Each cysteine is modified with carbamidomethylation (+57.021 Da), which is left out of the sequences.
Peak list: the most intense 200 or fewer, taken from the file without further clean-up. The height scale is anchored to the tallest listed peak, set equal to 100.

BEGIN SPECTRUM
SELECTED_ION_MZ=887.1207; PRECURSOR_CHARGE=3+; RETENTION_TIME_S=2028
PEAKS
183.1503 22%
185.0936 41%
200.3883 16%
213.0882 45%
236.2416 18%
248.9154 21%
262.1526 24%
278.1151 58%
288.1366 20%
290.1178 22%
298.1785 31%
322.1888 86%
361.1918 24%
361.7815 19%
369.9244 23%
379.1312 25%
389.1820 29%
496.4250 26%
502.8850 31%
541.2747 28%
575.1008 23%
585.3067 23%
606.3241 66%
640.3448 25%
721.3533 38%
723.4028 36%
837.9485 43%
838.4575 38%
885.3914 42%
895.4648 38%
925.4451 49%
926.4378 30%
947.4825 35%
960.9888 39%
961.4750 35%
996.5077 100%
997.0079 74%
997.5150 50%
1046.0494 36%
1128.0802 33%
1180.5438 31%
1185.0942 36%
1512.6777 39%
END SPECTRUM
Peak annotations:
322.19: y2+ +FR
837.95: y15++
895.46: y16++ +D
960.99: y17++ +M
996.51: y18++ +A
1046.05: y19++ +V
389.18: b3-NH3+
361.19: b6-H2O++
838.46: y15++ M+1
997.01: y18++ M+1
997.52: y18++ M+2
Proposed sequence: KYNYVAMDTEFPGVVARPIGEFR (90%)
Modifications: none
Precursor error: +5.2 ppm
Bonds covered: 6 of 22
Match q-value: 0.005
Protein: CCR4-NOT transcription complex subunit 7 (Cnot7, Q60809)
Location: 33-55
Order taken from the database: K1-Y4, T9-E21, F22-R23

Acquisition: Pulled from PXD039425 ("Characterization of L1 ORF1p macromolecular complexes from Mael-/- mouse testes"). The sample derives from Mus musculus. Conditions of this sample: strain: C57BL/6; material: testis extract; genotype: Mael knockout; time: 3 months of age; treatment: anti-ORF1p immunoprecipitation; rnase treatment: none. The protein sample was treated with trypsin for digestion. Measured on Q Exactive (HCD).